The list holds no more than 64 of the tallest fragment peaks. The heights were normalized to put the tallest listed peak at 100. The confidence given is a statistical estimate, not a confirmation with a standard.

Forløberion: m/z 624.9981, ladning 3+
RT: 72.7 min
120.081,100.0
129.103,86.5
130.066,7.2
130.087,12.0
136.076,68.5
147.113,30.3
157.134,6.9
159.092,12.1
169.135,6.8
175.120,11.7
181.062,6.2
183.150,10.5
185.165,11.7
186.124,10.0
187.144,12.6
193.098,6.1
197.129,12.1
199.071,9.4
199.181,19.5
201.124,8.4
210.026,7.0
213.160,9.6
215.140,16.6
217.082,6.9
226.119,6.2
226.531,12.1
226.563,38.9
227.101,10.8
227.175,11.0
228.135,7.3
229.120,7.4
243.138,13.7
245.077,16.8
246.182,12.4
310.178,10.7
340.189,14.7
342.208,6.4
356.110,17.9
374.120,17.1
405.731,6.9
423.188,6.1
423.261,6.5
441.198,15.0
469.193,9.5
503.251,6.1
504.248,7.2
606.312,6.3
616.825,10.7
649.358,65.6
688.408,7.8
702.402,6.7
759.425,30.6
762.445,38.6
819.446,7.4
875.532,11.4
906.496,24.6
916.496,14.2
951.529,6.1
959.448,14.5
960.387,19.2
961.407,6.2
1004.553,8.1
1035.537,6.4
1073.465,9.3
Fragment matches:
  147.113 y1+ +K
  246.182 y2+ +V
  702.402 y6+
  759.425 y7+ +G
  906.496 y8+ +F
  1035.537 y9+ +E
  228.135 b2+ +IN
  129.103 y1-H2O+
  130.087 y1-NH3+
  120.081 imm F
  136.076 imm Y
Putative peptide: INKVYGYEFGDDLLVK (good, 90%)
Theoretical neutral mass: 1871.9669 Da
Error: +3.0 ppm
Share of listed intensity explained: 37%
Protein match: Diguanylate cyclase (GGDEF) domain-containing protein (Ferpe_1667, H9UDY2)
Residues: 249-264
Precursor neutral mass: 1871.972 Da
Residues whose order the peaks leave open: I1-N2, K3-Y7, D11-L14
Probably co-isolated: EDEILPELYK, charge 2, m/z 624.82; its peaks: b2+ 245.077, y2+ 310.178, b3+ 374.120, y3+ 423.261, y5+ 649.358, y6+ 762.445

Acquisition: The sample was sourced from Fervidobacterium pennivorans DSM 9078. Conditions of this sample: strain: DSM 9078; genome: CP003260. Enzyme used for proteolysis: trypsin. The mass spectrometer was Orbitrap Exploris 480.